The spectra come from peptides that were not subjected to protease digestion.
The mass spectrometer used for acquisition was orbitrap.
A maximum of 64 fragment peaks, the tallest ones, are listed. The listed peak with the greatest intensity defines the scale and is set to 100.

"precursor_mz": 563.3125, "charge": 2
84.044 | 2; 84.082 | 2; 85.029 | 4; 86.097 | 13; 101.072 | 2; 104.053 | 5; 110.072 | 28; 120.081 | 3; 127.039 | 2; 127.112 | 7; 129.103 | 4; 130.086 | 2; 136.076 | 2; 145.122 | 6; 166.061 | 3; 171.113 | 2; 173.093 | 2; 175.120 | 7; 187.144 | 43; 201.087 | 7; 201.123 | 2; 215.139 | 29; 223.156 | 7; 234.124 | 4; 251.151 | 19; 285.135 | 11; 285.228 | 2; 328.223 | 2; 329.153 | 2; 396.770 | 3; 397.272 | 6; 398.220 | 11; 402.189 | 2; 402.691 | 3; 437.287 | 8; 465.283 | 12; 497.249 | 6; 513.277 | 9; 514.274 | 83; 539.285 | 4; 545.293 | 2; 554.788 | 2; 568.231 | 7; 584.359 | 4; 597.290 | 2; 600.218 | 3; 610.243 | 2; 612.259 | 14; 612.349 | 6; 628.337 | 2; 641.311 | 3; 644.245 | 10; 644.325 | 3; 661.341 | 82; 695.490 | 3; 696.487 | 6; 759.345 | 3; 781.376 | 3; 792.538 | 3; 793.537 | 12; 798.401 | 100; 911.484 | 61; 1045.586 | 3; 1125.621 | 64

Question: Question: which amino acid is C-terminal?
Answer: The residue is arginine (R).

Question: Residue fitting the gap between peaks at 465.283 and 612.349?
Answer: gap=147.066; residue=phenylalanine (F); residue mass=147.068

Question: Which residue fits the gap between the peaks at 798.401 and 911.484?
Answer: The residue matching the gap of 113.083 is leucine or isoleucine (L/I), residue mass 113.084.

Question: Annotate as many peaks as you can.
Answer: y1 +R 175.12, y4 +PQN 514.27, y5 +F 661.34, y6 +H 798.40, y7 +L 911.48, b2 +TI 215.14, b3 +L 328.22, b4 +H 465.28, b5 +F 612.35, y4-NH3 497.25, y6-NH3 781.38, a2 187.14, a4 437.29, a5 584.36, prec 1125.62, internal LH-CO 223.16, internal LH 251.15, internal HF 285.14, internal LHF 398.22, imm(Q-NH3) 84.04, imm(L/I) 86.10, imm(Q) 101.07, imm(H) 110.07, imm(F) 120.08

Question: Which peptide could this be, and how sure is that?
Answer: TILHFPQNR
Conf.: secure, 99%
Other possibilities: -